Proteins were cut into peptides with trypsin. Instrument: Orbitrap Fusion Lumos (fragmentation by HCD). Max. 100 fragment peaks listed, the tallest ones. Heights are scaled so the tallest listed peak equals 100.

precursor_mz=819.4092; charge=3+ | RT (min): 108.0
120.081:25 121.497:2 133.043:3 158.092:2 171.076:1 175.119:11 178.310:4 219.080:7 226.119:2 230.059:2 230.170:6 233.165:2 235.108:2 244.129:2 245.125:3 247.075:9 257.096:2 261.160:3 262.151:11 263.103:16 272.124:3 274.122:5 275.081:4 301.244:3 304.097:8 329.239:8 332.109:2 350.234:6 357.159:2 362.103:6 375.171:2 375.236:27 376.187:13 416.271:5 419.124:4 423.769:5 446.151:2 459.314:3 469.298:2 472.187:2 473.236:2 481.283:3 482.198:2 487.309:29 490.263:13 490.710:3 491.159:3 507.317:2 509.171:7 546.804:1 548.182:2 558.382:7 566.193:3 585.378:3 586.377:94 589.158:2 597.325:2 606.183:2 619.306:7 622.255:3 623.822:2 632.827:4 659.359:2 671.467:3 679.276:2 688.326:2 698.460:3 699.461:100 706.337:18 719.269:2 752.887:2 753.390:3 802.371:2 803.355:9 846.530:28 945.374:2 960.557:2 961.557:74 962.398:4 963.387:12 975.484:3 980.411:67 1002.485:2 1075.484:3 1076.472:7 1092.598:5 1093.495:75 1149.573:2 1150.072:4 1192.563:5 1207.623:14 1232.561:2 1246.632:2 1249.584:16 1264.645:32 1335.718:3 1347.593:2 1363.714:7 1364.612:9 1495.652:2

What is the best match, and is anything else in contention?
[TMT6plex]-VSAVLFDMDGVLC[Carbamidomethyl]NSEDLSR - 99%

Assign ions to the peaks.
{"120.081": "F immonium", "133.043": "C(cam) immonium", "158.092": "y1-NH3", "175.119": "y1", "219.080": "int(DM-CO)", "230.170": "cleaved tag", "233.165": "int(LF-CO)", "235.108": "int(FD-CO)", "245.125": "y2-NH3", "247.075": "int(DM)", "261.160": "int(LF)", "262.151": "y2", "263.103": "int(FD)", "272.124": "int(DGV)", "274.122": "int(LC[Carbamidomethyl])", "275.081": "int(C[Carbamidomethyl]N)", "301.244": "a1", "304.097": "int(MDG)", "329.239": "b1", "332.109": "int(SED)", "362.103": "int(DMD)", "375.236": "y3", "376.187": "int(LFD)", "416.271": "b2", "419.124": "int(DMDG)", "446.151": "int(NSED)", "459.314": "a3", "469.298": "b3-H2O", "473.236": "y4-NH3", "482.198": "y8-NH3(2+)", "487.309": "b3", "490.263": "y4", "490.710": "y8(2+)", "491.159": "int(C[Carbamidomethyl]NSE)", "509.171": "int(FDMD)", "558.382": "a4", "586.377": "b4", "619.306": "y5", "671.467": "a5", "688.326": "y6-H2O", "699.461": "b5", "706.337": "y6", "802.371": "y7-H2O", "803.355": "y7-NH3", "846.530": "b6", "961.557": "b7", "962.398": "y8-H2O", "963.387": "y8-NH3", "980.411": "y8", "1075.484": "y9-H2O", "1076.472": "y9-NH3", "1092.598": "b8", "1093.495": "y9", "1192.563": "y10", "1207.623": "b9", "1232.561": "y11-NH3", "1246.632": "b10-H2O", "1249.584": "y11", "1264.645": "b10", "1335.718": "a11", "1347.593": "y12-NH3", "1363.714": "b11", "1364.612": "y12", "1495.652": "y13"}

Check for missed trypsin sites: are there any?
Count: 0.

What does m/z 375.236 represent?
Assignment for m/z 375.236: y3, i.e. the last 3 residues (LSR), charge 1+.

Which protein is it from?
Protein SUPPRESSOR OF QUENCHING 1, chloroplastic (SOQ1, Q8VZ10), residues 74 to 93 (shared; other genes: 4).

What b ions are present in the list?
b1, b2, b3, b4, b5, b6, b7, b8, b9, b10 and b11.